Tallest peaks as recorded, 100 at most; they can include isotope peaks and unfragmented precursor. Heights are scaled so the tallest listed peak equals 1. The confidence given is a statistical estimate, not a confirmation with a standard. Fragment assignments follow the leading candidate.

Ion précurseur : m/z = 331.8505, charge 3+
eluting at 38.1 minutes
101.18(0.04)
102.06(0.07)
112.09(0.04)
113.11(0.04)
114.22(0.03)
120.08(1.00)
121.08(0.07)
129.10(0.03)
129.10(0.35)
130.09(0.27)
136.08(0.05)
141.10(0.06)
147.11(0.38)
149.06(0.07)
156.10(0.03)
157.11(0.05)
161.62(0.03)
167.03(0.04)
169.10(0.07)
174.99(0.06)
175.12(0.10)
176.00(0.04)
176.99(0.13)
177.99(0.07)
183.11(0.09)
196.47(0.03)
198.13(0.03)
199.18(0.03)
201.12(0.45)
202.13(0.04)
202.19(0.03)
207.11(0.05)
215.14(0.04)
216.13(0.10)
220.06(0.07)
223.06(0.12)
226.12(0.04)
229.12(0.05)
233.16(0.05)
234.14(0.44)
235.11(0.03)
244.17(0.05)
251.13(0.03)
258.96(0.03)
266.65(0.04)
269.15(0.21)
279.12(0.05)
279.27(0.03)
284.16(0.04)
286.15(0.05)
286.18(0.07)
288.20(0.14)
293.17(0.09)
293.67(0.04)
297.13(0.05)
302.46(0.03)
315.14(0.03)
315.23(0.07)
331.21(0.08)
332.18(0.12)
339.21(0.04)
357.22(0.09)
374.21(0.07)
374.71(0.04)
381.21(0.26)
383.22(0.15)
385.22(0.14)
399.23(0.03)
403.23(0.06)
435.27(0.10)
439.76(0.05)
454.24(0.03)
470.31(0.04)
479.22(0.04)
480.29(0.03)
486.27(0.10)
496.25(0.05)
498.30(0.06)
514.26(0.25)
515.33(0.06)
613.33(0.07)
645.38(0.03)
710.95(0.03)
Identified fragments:
147.11 y1+ +K
234.14 y2+ +S
381.21 y3+ +F
383.22 y6++ +REV
439.76 y7++ +L
229.12 b2+ +DL
385.22 b3+ +R
514.26 b4+ +E
613.33 b5+ +V
129.10 y1-H2O+
130.09 y1-NH3+
216.13 y2-H2O+
374.21 y6-H2O++
496.25 b4-H2O+
201.12 a2+
357.22 a3+
486.27 a4+
207.11 int(FS-CO)
235.11 int(FS)
286.15 int(RE)
399.23 int(LRE)
498.30 int(LREV)
102.06 imm. E
112.09 imm. R-NH3
120.08 imm. F
121.08 imm. F iso1
202.13 a2+ iso1
374.71 y6-H2O++ iso1
ID: DLREVFSK, almost certain, 99%
Chemical formula: C44H72N12O14
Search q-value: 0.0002
Taxon: Homo sapiens
Order taken from the database: none

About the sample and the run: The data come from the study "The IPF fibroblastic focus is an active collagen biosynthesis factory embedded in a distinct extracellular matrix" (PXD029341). Biological source: Homo sapiens. Sample conditions: material: lung tissue, laser capture microdissected; clinical group: non-fibrotic control. Digestion enzyme: trypsin. Data were collected with HCD fragmentation on Q Exactive HF.